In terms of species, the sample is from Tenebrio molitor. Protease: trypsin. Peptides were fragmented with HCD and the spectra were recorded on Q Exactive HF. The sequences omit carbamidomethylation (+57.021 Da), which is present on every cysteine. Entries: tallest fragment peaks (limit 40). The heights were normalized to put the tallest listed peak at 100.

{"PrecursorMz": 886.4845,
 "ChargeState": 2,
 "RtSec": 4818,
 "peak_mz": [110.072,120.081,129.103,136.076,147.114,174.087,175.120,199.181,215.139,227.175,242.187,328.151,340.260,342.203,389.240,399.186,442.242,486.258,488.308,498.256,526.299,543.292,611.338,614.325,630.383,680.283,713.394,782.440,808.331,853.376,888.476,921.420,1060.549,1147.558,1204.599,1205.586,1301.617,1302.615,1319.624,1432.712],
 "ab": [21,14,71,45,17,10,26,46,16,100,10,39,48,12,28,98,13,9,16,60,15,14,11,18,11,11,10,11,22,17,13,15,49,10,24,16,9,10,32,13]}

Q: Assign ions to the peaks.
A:
- y1 +K, 147.11
- y4 +HTG, 442.24
- y5 +T, 543.29
- y6 +A, 614.33
- y7 +V, 713.39
- y10 +PSY, 1060.55
- y12 +GS, 1204.60
- y13 +D, 1319.62
- y14 +I, 1432.71
- b2 +LL, 227.18
- b3 +L, 340.26
- y1-18, 129.10
- y13-18, 1301.62
- y13-17, 1302.62
- a2, 199.18
- int LID, 342.20
- imm H, 110.07
- imm Y, 136.08

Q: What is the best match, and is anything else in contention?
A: LLLIDGSPSYVATHTGK
Probability: 99%